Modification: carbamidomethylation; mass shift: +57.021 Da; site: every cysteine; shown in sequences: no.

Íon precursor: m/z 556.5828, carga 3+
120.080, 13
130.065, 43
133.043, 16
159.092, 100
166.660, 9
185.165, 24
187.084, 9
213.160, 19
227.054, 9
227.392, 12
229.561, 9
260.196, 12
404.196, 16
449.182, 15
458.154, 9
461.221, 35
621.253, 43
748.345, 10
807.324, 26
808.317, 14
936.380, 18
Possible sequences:
  LVDFWAEWCGPCK: near certain, 99%
PTMs: only the fixed ones
Explained intensity: 71%
Bond coverage: 6 of 12
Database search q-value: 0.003
Neutral mass: 1666.727 Da
Residues whose order the peaks leave open: L1-V2, D3-A6, P11-K13
Peaks accounted for: 120.080: Imm-F | 133.043: Imm-C(cam) | 159.092: Imm-W | 185.165: a2+ | 213.160: b2+ | 404.196: y3+ | 449.182: int DFW | 461.221: y4+ | 621.253: y5+ | 807.324: y6+ | 936.380: y7+

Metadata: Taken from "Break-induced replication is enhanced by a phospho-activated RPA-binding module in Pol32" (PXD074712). Species in the dataset: Escherichia coli and Saccharomyces cerevisiae. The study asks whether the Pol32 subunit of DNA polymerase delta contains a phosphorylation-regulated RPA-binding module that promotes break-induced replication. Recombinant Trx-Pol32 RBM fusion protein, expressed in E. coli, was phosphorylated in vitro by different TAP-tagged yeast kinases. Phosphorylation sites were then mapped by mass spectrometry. The sample: material: recombinant Trx-Pol32 RBM (aa 248-264) fusion protein expressed in E. coli; treatment: in vitro kinase reaction with TAP-tagged Cdc5. Digestion enzyme: trypsin. Fragmentation: HCD; instrument: Orbitrap Exploris 480.